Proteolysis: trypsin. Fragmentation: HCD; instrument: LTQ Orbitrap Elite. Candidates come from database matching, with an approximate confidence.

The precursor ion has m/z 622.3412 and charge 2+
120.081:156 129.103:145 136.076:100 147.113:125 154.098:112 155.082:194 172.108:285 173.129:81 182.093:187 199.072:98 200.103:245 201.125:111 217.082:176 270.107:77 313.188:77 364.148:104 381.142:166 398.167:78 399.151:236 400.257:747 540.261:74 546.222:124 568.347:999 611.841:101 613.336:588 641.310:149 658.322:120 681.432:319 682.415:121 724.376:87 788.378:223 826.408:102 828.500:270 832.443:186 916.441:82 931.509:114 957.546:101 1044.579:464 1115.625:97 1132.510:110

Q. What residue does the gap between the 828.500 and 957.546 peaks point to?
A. Peak-to-peak difference 129.046; matches glutamate (E), residue mass 129.043.

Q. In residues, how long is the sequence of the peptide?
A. 12 residues long.

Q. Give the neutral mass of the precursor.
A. M = (m/z − 1.00728) × 2 = 1242.668 Da.

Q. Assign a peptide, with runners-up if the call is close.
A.
* QASEFLPAPGVK [99%]

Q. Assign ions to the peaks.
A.
- 568.347: y6
- 400.257: y4
- 613.336: prec-H2O 2+
- 1044.579: y10
- 681.432: y7
- 172.108: a2
- 828.500: y8
- 200.103: b2
- 399.151: b4-NH3
- 155.082: int(PG)
- 182.093: b2-H2O
- 217.082: int(SE)
- 120.081: immonium F
- 129.103: y1-H2O
- 147.113: y1
- 546.222: b5-NH3
- 658.322: b6-H2O
- 364.148: int(SEF)
- 826.408: b8-H2O
- 957.546: y9
- 199.072: int(SE-H2O)
- 1115.625: y11
- 398.167: b4-H2O
- 270.107: b3-NH3

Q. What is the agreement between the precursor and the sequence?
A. Referenced to the computed m/z of 622.3377, the error is +5.6 ppm.

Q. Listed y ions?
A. y1, y4, y6, y7, y8, y9, y10 and y11.